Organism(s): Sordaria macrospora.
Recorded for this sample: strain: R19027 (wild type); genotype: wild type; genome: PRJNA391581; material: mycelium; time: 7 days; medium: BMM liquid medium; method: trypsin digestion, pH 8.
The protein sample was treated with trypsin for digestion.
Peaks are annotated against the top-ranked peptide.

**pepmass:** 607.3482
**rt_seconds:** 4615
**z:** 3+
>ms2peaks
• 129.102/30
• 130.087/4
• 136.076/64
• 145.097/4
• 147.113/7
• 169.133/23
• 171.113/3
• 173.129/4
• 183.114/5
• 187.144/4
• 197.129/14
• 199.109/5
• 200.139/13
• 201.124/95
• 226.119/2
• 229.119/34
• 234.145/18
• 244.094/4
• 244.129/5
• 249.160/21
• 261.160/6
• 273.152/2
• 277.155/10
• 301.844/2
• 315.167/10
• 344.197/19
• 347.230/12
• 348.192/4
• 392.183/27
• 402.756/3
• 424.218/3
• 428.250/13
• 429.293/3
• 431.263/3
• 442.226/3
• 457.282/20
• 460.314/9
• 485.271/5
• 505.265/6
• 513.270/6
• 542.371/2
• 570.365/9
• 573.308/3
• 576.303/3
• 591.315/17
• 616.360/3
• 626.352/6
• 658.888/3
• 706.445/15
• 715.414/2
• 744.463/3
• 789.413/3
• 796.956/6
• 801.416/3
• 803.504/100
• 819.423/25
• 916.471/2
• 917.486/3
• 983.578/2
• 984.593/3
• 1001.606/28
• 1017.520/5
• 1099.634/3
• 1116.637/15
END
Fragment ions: 147.11 (y_1 +K), 234.15 (y_2 +S), 347.23 (y_3 +L), 460.31 (y_4 +L), 706.45 (y_6 +VF), 803.50 (y_7 +P), 1001.61 (y_9 +PT), 1116.64 (y_10 +D), 229.12 (b_2 +DL), 392.18 (b_3 +Y), 505.27 (b_4 +L), 576.30 (b_5 +A), 819.42 (b_7 +KD), 916.47 (b_8 +P), 1017.52 (b_9 +T), 129.10 (y_1-H2O), 130.09 (y_1-NH3), 801.42 (b_7-H2O), 201.12 (a_2), 169.13 (int PV-CO), 171.11 (int PT-CO), 197.13 (int PV), 199.11 (int PT), 200.14 (int AK), 244.13 (int KD), 249.16 (int LY-CO), 261.16 (int FL), 277.16 (int LY), 315.17 (int AKD), 344.20 (int PVF), 348.19 (int YLA), 428.25 (int LAKD), 457.28 (int PVFL), 570.37 (int PVFLL), 136.08 (immonium Y)
Ranking: {"DLYLAKDPTPVFLLSK": "secure, 99%"}
Modifications: none | Mass error: +5.3 ppm | Backbone bonds with an ion: 13 of 15 | Protein: Uncharacterized protein (SMACR_04617, A0A8S9A4F5) | Residues: 159-174 | Measured neutral mass: 1819.023 Da | Order not fixed by the main ion series: D1-L2, V11-F12